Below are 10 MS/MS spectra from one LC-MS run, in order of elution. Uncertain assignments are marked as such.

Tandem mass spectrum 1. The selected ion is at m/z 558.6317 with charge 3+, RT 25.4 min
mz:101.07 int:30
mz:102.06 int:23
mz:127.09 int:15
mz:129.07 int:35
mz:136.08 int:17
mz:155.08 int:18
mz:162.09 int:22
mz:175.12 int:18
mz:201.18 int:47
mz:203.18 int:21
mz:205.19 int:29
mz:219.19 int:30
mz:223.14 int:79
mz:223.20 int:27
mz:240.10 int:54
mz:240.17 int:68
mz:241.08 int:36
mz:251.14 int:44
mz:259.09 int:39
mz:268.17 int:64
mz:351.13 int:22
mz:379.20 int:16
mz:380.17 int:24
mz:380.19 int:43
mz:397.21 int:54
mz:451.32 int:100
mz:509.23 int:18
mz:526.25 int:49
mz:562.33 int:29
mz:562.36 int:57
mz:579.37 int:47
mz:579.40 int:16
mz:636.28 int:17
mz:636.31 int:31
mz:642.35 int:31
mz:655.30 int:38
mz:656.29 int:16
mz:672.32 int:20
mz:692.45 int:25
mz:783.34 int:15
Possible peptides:
1. [+304.2054]-SEDPVAEPADALR: 90%
Calculated monoisotopic mass: 1672.8575 Da
Precursor mass error: +9.4 ppm
Cleavages seen: 3 of 12
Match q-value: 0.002
Organism: Felis catus
Order not fixed by the main ion series: S1-D3, P4-E7, P8-L12
Marked peaks: [(175.12, "y1 +R"), (642.35, "y6"), (636.31, "b3 +[+304.2054]-SED"), (102.06, "imm E")]

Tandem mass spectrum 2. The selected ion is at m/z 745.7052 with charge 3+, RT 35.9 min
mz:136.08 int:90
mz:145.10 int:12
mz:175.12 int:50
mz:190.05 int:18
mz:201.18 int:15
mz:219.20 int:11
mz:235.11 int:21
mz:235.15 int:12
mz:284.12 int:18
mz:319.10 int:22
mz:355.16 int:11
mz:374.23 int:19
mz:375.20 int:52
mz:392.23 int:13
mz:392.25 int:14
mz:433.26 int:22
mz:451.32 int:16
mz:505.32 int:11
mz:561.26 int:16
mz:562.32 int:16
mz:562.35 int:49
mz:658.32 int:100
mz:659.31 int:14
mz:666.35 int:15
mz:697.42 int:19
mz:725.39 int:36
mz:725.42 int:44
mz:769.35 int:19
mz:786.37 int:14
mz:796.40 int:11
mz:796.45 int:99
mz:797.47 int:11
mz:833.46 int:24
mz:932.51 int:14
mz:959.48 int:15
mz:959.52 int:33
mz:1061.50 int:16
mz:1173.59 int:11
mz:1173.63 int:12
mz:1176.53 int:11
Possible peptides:
1. [+304.2054]-GAISAEVYTEEDAASYVR: 60%
Marked peaks: [(175.12, "y1 +R"), (666.35, "y6"), (433.26, "b2 +[+304.2054]-GA"), (833.46, "b6"), (136.08, "imm Y")]

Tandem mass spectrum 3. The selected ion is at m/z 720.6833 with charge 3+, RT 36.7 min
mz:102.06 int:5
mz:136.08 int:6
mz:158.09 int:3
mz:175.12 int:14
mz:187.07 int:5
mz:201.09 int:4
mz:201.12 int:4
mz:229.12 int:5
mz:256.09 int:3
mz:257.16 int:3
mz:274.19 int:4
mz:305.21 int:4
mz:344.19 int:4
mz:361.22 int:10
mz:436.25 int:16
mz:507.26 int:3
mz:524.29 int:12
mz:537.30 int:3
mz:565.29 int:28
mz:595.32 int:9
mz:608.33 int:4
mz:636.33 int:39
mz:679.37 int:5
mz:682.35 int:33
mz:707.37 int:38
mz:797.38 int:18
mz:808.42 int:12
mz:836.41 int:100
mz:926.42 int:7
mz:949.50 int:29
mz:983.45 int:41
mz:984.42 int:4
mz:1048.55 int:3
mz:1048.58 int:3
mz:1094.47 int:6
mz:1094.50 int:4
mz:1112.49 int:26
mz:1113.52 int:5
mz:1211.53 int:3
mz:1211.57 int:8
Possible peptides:
1. [+304.2054]-MEAAEIVEGEDSAYSVR: 99%
Calculated monoisotopic mass: 2159.0359 Da
Precursor mass error: -3.6 ppm
Cleavages seen: 16 of 16
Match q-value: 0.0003
Organism: Felis catus
Order not fixed by the main ion series: none
Marked peaks: [(175.12, "y1 +R"), (274.19, "y2 +V"), (361.22, "y3 +S"), (524.29, "y4 +Y"), (595.32, "y5 +A"), (682.35, "y6 +S"), (797.38, "y7 +D"), (926.42, "y8 +E"), (983.45, "y9 +G"), (1112.49, "y10 +E"), (436.25, "b1 +[+304.2054]-M"), (565.29, "b2 +E"), (636.33, "b3 +A"), (707.37, "b4 +A"), (836.41, "b5 +E"), (949.50, "b6 +I"), (158.09, "y1-NH3"), (257.16, "y2-NH3"), (344.19, "y3-NH3"), (507.26, "y4-NH3"), (1094.47, "y10-H2O"), (537.30, "a2"), (608.33, "a3"), (808.42, "a5"), (187.07, "internal-EG"), (201.09, "internal-EA"), (201.12, "internal-VE-CO"), (229.12, "internal-VE"), (102.06, "imm E"), (136.08, "imm Y")]

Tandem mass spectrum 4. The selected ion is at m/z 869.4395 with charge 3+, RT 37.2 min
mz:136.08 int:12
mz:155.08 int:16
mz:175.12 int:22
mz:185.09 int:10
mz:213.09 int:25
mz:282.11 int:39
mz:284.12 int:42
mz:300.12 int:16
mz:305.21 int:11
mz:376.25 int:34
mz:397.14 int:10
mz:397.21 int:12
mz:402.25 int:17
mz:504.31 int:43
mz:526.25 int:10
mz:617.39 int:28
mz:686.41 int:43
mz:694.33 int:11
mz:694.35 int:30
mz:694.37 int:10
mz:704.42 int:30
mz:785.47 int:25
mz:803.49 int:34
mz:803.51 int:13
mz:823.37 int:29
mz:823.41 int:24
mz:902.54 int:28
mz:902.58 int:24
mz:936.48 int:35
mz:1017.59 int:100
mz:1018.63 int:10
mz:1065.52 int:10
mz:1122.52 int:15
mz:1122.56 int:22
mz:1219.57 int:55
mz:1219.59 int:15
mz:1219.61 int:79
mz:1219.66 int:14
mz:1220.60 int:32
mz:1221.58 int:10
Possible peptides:
1. [+304.2054]-AQLSVVDPDSAPGEIEYEVQR: 99%
Calculated monoisotopic mass: 2605.3178 Da
Precursor mass error: -8.1 ppm
Cleavages seen: 15 of 20
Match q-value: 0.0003
Organism: Felis catus
Order not fixed by the main ion series: P8-A11, Y17-E18, V19-Q20
Marked peaks: [(175.12, "y1 +R"), (402.25, "y3 +VQ"), (694.35, "y5 +YE"), (823.41, "y6 +E"), (936.48, "y7 +I"), (1065.52, "y8 +E"), (1122.56, "y9 +G"), (1219.59, "y10 +P"), (376.25, "b1 +[+304.2054]-A"), (504.31, "b2 +Q"), (617.39, "b3 +L"), (704.42, "b4 +S"), (803.49, "b5 +V"), (902.54, "b6 +V"), (1017.59, "b7 +D"), (686.41, "b4-H2O"), (785.47, "b5-H2O"), (155.08, "internal-PG"), (213.09, "internal-DP"), (282.11, "internal-PDS-H2O"), (284.12, "internal-PGE"), (300.12, "internal-PDS"), (397.21, "internal-PGEI"), (526.25, "internal-PGEIE"), (136.08, "imm Y"), (305.21, "intact tag")]

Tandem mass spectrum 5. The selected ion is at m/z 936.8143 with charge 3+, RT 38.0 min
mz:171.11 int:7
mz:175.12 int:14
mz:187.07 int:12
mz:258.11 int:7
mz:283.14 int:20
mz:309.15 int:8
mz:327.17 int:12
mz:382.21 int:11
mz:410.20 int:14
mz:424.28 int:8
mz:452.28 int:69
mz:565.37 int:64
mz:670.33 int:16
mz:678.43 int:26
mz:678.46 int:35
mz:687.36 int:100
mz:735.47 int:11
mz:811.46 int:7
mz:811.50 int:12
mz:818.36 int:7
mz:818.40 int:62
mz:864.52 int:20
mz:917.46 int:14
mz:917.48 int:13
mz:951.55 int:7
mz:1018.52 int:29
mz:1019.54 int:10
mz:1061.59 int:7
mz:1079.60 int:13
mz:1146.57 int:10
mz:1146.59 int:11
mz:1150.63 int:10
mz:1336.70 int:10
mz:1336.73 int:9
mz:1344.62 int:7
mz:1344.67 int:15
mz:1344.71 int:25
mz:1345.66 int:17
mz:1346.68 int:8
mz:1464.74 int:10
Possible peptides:
1. [+304.2054]-FIIGESQAGEQPTQTVMPGQVMR: 99%
Calculated monoisotopic mass: 2807.4253 Da
Precursor mass error: -1.5 ppm
Cleavages seen: 16 of 22
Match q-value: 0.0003
Organism: Felis catus
Order not fixed by the main ion series: G9-E10, P12-T13, P18-M22
Marked peaks: [(175.12, "y1 +R"), (687.36, "y6"), (818.40, "y7 +M"), (917.46, "y8 +V"), (1018.52, "y9 +T"), (1146.59, "y10 +Q"), (1344.67, "y12 +PT"), (452.28, "b1 +[+304.2054]-F"), (565.37, "b2 +I"), (678.46, "b3 +I"), (735.47, "b4 +G"), (864.52, "b5 +E"), (951.55, "b6 +S"), (1079.60, "b7 +Q"), (1150.63, "b8 +A"), (1336.70, "b10 +GE"), (1464.74, "b11 +Q"), (670.33, "y6-NH3"), (1061.59, "b7-H2O"), (424.28, "a1"), (171.11, "internal-IG"), (187.07, "internal-GE"), (283.14, "internal-PGQ"), (309.15, "internal-QPT-H2O"), (327.17, "internal-QPT"), (382.21, "internal-PGQV")]

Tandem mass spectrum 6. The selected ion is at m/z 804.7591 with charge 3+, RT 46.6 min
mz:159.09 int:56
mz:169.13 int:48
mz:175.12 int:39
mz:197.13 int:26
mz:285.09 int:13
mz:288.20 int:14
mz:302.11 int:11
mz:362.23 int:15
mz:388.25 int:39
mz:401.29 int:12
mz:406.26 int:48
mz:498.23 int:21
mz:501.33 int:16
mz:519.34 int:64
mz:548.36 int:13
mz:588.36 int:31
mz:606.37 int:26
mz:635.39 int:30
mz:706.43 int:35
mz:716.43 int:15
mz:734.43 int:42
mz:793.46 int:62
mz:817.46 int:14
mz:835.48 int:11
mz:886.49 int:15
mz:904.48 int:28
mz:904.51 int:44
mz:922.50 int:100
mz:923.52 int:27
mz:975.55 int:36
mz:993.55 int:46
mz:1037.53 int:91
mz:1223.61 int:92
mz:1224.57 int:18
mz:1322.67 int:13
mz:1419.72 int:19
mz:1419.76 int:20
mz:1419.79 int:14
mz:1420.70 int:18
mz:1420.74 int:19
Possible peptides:
1. [+304.2054]-TISQTSAPVWDESASFLIR: 99%
Calculated monoisotopic mass: 2411.2639 Da
Precursor mass error: -3.5 ppm
Cleavages seen: 17 of 18
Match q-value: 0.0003
Organism: Felis catus
Order not fixed by the main ion series: D11-E12
Marked peaks: [(175.12, "y1 +R"), (288.20, "y2 +I"), (401.29, "y3 +L"), (548.36, "y4 +F"), (635.39, "y5 +S"), (706.43, "y6 +A"), (793.46, "y7 +S"), (1037.53, "y9 +DE"), (1223.61, "y10 +W"), (1322.67, "y11 +V"), (1419.72, "y12 +P"), (406.26, "b1 +[+304.2054]-T"), (519.34, "b2 +I"), (606.37, "b3 +S"), (734.43, "b4 +Q"), (835.48, "b5 +T"), (922.50, "b6 +S"), (993.55, "b7 +A"), (904.48, "y8-H2O"), (501.33, "b2-H2O"), (588.36, "b3-H2O"), (716.43, "b4-H2O"), (817.46, "b5-H2O"), (904.51, "b6-H2O"), (975.55, "b7-H2O"), (169.13, "internal-PV-CO"), (197.13, "internal-PV"), (302.11, "internal-WD"), (498.23, "internal-PVWD"), (159.09, "imm W")]

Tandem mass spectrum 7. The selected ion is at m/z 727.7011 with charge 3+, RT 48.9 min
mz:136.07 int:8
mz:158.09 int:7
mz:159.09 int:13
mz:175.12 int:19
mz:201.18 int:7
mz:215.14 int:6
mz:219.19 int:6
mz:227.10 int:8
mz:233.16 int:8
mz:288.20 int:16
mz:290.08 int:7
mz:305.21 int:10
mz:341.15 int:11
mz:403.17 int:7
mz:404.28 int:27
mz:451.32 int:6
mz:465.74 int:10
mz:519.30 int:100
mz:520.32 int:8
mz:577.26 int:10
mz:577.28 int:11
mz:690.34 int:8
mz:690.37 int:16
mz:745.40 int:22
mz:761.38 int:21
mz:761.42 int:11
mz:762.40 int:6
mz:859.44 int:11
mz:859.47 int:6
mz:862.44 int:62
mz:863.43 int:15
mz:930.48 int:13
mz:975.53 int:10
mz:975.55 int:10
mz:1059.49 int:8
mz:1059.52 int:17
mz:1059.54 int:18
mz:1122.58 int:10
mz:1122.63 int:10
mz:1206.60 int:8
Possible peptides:
1. [+304.2054]-VDPENAEFITALC[+57.0215]ELR: 90%
Calculated monoisotopic mass: 2180.1090 Da
Precursor mass error: -12.6 ppm
Cleavages seen: 13 of 15
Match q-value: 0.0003
Organism: Felis catus
Order not fixed by the main ion series: P3-E4, C13-E14
Marked peaks: [(175.12, "y1 +R"), (288.20, "y2 +L"), (577.28, "y4 +C[+57.0215]E"), (690.37, "y5 +L"), (761.38, "y6 +A"), (862.44, "y7 +T"), (975.53, "y8 +I"), (1122.58, "y9 +F"), (404.28, "b1 +[+304.2054]-V"), (519.30, "b2 +D"), (745.40, "b4 +PE"), (859.44, "b5 +N"), (930.48, "b6 +A"), (1059.52, "b7 +E"), (1206.60, "b8 +F"), (158.09, "y1-NH3"), (215.14, "internal-IT"), (227.10, "internal-PE"), (290.08, "internal-C[+57.0215]E"), (305.21, "intact tag")]

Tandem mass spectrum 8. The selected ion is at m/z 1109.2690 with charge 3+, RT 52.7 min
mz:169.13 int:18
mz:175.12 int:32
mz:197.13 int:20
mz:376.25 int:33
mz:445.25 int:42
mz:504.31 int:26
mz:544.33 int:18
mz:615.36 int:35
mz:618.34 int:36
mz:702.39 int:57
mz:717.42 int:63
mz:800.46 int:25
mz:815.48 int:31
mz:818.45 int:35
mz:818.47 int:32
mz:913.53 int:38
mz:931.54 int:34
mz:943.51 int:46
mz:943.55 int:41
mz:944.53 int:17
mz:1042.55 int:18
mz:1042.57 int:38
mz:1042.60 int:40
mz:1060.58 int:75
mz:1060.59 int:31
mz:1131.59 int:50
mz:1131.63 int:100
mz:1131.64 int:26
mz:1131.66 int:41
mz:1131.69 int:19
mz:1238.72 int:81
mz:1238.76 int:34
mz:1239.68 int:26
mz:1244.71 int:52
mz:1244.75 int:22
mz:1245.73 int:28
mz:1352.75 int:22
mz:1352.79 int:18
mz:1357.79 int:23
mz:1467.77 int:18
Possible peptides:
1. [+304.2054]-AQNVTLEAILQNATSDNPVVQLSAVQAAR: 99%
Calculated monoisotopic mass: 3324.7944 Da
Precursor mass error: -2.8 ppm
Cleavages seen: 21 of 28
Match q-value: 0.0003
Organism: Felis catus
Order not fixed by the main ion series: Q11-S15, P18-V19, Q26-A28
Marked peaks: [(175.12, "y1 +R"), (445.25, "y4 +QAA"), (544.33, "y5 +V"), (615.36, "y6 +A"), (702.39, "y7 +S"), (815.48, "y8 +L"), (943.55, "y9 +Q"), (1042.60, "y10 +V"), (1238.72, "y12 +PV"), (1352.75, "y13 +N"), (1467.77, "y14 +D"), (376.25, "b1 +[+304.2054]-A"), (504.31, "b2 +Q"), (618.34, "b3 +N"), (717.42, "b4 +V"), (818.47, "b5 +T"), (931.54, "b6 +L"), (1060.59, "b7 +E"), (1131.63, "b8 +A"), (1244.71, "b9 +I"), (1357.79, "b10 +L"), (800.46, "b5-H2O"), (913.53, "b6-H2O"), (1042.57, "b7-H2O"), (169.13, "internal-PV-CO"), (197.13, "internal-PV")]

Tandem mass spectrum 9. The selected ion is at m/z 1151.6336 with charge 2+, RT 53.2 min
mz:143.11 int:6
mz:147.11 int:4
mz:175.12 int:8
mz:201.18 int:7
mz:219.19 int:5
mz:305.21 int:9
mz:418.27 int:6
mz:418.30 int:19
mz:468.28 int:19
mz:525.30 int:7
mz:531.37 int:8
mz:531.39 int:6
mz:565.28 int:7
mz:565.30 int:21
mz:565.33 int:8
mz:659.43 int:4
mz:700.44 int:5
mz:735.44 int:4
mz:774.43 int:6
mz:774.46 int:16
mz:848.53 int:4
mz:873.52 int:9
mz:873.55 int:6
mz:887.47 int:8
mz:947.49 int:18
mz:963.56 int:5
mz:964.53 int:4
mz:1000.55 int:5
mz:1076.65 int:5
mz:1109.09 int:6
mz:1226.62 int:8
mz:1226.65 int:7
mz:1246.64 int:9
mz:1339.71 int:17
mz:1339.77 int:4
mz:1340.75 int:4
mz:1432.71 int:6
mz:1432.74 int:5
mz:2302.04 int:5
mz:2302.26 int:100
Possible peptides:
1. [+304.2054]-YGPLLDLPELPFPELER: 99%
Calculated monoisotopic mass: 2301.2563 Da
Precursor mass error: -1.6 ppm
Cleavages seen: 10 of 16
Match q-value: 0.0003
Organism: Felis catus
Order not fixed by the main ion series: P3-L4, P11-E16
Marked peaks: [(175.12, "y1 +R"), (887.47, "y7"), (1000.55, "y8 +L"), (565.30, "y9²⁺ +E"), (1226.65, "y10 +P"), (1339.71, "y11 +L"), (468.28, "b1 +[+304.2054]-Y"), (525.30, "b2 +G"), (735.44, "b4 +PL"), (848.53, "b5 +L"), (963.56, "b6 +D"), (1076.65, "b7 +L"), (2302.26, "precursor"), (305.21, "intact tag")]

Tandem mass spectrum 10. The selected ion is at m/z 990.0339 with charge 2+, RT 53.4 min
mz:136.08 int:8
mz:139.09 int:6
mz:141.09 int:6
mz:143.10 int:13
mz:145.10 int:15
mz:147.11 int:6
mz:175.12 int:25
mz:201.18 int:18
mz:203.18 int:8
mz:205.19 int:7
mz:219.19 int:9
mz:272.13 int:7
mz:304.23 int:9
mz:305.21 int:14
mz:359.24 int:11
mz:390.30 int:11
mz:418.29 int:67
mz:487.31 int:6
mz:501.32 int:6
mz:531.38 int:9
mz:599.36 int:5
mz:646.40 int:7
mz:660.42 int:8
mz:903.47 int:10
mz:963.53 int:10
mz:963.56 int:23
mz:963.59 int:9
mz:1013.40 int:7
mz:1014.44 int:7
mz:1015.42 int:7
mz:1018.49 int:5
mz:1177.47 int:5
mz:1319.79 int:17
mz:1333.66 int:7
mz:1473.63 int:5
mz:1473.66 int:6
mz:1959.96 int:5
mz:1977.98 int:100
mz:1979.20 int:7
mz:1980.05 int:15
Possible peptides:
1. [+304.2054]-LLDTVDDMLANDIAR: 90%
Calculated monoisotopic mass: 1978.0348 Da
Precursor mass error: +9.3 ppm
Cleavages seen: 7 of 14
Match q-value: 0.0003
Organism: Felis catus
Order not fixed by the main ion series: T4-D6, M8-D12, I13-A14
Marked peaks: [(175.12, "y1 +R"), (359.24, "y3 +IA"), (903.47, "y8"), (1018.49, "y9 +D"), (1333.66, "y12 +TVD"), (418.29, "b1 +[+304.2054]-L"), (531.38, "b2 +L"), (646.40, "b3 +D"), (390.30, "a1"), (305.21, "intact tag")]

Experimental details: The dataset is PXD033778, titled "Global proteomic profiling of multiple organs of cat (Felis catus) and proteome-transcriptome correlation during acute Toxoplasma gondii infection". Sample source (organism): Felis catus. Proteolysis was carried out with trypsin. Source instrument: TripleTOF 5600.